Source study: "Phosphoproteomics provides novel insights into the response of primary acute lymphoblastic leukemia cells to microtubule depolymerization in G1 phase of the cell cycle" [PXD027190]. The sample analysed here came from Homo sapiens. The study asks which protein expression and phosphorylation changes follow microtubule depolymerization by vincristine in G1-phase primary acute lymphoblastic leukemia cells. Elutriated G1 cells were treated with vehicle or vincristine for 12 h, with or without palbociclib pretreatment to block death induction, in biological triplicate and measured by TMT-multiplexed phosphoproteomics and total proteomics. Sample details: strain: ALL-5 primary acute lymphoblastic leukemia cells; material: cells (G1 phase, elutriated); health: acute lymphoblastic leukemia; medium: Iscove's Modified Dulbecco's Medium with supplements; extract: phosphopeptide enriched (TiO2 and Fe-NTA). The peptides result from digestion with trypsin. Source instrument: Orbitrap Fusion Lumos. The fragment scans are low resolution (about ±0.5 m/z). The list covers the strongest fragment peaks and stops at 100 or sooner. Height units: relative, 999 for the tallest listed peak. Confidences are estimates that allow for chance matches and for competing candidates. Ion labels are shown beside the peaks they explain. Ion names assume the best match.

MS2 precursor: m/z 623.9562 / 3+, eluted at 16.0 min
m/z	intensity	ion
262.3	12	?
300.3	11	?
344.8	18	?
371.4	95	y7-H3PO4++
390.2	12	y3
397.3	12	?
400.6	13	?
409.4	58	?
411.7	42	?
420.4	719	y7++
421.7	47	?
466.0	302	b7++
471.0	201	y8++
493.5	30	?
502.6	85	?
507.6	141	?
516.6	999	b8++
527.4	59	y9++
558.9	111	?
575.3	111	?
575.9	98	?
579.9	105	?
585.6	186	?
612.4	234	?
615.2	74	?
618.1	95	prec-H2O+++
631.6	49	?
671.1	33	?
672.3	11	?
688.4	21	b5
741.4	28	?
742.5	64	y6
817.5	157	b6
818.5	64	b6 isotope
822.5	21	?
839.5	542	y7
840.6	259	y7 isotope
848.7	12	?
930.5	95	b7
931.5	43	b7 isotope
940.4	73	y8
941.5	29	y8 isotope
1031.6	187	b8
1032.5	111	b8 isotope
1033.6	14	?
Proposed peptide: [TMT6plex]-EGSQGELTPANS[Phospho]QSR
Assignment confidence: 90%
Alternatives: [TMT6plex]-EGSQGELTPANSQS[Phospho]R - 5%
Too few site-determining ions to place the modification firmly.
Precursor mass error: -0.0 ppm
Matched intensity: 73%
Bond coverage: 6 of 14
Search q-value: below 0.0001
Protein match: COP9 signalosome complex subunit 1 (GPS1, Q13098)
Protein positions: 472-486
Protein's organism: Homo sapiens
Precursor neutral mass: 1868.847 Da